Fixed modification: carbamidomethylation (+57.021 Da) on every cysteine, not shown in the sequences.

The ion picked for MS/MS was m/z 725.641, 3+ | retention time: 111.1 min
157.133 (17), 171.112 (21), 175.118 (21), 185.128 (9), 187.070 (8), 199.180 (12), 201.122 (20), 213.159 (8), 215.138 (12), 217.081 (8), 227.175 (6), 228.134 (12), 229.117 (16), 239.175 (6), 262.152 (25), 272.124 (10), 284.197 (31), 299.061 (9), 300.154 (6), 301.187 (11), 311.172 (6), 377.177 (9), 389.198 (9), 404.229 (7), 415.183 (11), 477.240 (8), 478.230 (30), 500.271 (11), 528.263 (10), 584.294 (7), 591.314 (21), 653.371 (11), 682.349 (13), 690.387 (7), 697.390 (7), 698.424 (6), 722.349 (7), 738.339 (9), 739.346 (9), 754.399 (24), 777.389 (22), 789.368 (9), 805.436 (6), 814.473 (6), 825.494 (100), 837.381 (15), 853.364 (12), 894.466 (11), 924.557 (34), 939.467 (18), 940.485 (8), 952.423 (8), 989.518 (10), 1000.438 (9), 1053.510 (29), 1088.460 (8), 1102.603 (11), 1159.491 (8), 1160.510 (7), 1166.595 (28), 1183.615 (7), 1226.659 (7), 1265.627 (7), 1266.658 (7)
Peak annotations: [(175.118, "y1+"), (262.152, "y2+"), (377.177, "y3+"), (478.230, "y4+"), (591.314, "y5+"), (722.349, "y6+"), (837.381, "y7+"), (1000.438, "y8+")]
Rank 1: GM[Oxidation]IEHGNYEGAYDMLTDSR
Match confidence: 0.65
Close rivals: GMIEHGNYEGAYDM[Oxidation]LTDSR - 0.20
Protein: Uncharacterized protein aq_2175 (aq_2175, O67924)
Protein's organism: Aquifex aeolicus

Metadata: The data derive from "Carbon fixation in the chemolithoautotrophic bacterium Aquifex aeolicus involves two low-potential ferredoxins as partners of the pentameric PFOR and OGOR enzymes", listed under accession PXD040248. The analysed material came from Aquifex aeolicus. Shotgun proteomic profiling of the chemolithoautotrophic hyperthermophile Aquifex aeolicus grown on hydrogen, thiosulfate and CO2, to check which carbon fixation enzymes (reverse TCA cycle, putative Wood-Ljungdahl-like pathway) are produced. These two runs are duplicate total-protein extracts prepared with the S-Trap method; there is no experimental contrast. The sample: strain: VF5; material: cells; medium: SME mineral medium with thiosulfate under H2/CO2; time: late exponential phase; extract: total protein extract (5% SDS), S-Trap digestion. Peptides were generated by digestion with trypsin. MS/MS on Q Exactive, fragmentation by HCD.